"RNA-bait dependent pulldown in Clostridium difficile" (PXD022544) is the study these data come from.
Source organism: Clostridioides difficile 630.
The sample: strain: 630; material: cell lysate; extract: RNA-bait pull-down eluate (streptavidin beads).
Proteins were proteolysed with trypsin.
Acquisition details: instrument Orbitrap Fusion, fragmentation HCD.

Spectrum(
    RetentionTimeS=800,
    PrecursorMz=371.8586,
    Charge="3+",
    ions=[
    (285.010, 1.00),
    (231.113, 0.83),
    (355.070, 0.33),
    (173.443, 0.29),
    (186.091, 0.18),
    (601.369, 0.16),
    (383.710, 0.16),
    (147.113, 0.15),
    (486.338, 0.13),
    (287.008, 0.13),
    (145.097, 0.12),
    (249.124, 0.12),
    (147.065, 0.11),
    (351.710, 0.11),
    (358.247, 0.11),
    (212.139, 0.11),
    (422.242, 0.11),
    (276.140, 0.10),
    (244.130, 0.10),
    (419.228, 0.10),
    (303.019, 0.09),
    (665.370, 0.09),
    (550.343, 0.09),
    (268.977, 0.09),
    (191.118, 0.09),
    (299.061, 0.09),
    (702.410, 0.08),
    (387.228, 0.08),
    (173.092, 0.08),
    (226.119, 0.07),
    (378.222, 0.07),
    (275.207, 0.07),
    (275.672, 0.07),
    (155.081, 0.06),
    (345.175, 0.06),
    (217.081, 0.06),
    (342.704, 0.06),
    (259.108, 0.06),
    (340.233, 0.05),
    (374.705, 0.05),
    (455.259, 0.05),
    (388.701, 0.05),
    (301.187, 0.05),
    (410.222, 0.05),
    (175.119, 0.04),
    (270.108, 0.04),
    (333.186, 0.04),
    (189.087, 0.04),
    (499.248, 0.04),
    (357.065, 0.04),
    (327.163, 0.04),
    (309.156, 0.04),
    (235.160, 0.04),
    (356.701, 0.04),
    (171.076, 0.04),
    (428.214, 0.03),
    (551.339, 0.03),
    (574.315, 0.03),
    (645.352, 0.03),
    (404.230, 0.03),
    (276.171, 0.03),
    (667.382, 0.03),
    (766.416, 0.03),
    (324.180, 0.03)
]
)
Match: EFATDKM(ox)KK
Certainty: 0.99
Modified residues: oxidation on M7
Theoretical neutral mass: 1112.5536 Da
Precursor mass error: +0.3 ppm
Intensity explained: 29%
Bonds covered: 7 of 8
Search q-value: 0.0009
Organism: Clostridioides difficile
Neutral mass: 1112.554 Da
Residues whose order the peaks leave open: E1-F2
Matched peaks:
147.113 y1+
275.207 y2+
422.242 y3+
550.343 y4+
275.672 y4++
665.370 y5+
333.186 y5++
766.416 y6+
383.710 y6++
419.228 y7++
358.247 y3-CH4SO+
404.230 y3-H2O+
486.338 y4-CH4SO+
601.369 y5-CH4SO+
301.187 y5-CH4SO++
324.180 y5-H2O++
702.410 y6-CH4SO+
351.710 y6-CH4SO++
374.705 y6-H2O++
387.228 y7-CH4SO++
410.222 y7-H2O++
259.108 b2-H2O+
249.124 a2+